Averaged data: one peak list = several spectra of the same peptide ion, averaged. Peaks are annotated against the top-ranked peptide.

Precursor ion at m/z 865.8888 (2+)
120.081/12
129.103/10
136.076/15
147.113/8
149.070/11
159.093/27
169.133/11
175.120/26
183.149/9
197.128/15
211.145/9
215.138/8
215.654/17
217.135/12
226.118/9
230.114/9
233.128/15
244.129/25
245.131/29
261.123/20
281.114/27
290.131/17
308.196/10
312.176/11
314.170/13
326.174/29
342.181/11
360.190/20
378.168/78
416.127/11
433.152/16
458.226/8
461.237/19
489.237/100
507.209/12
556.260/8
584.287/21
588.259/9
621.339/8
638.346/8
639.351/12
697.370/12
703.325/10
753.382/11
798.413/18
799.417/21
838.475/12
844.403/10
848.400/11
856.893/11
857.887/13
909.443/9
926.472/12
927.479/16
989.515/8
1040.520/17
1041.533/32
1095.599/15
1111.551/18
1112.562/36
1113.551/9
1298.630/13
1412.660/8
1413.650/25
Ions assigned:
175.120,y1 +R
312.176,y2 +H
584.287,y5 +SNA
697.370,y6 +L
798.413,y7 +T
926.472,y8 +Q
1041.533,y9 +N[+0.9840]
1112.562,y10 +A
1298.630,y11 +W
1413.650,y12 +D
433.152,b3 +WMD
909.443,y8-NH3
290.131,a2
856.893,precursor-H2O²⁺
458.226,N[+0.9840]QTL internal
159.093,imm W
1113.551,y10 isotope
Matches:
1. WMDWAN[+0.9840]QTLSNAHR, 95%
Molecular formula: C75H107N23O23S
Explained intensity: 28%
Protein's organism: Escherichia coli
Residues the ladder does not order: W1-M2, S10-A12

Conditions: The sample was obtained from Escherichia coli. Method used for fragmentation: HCD.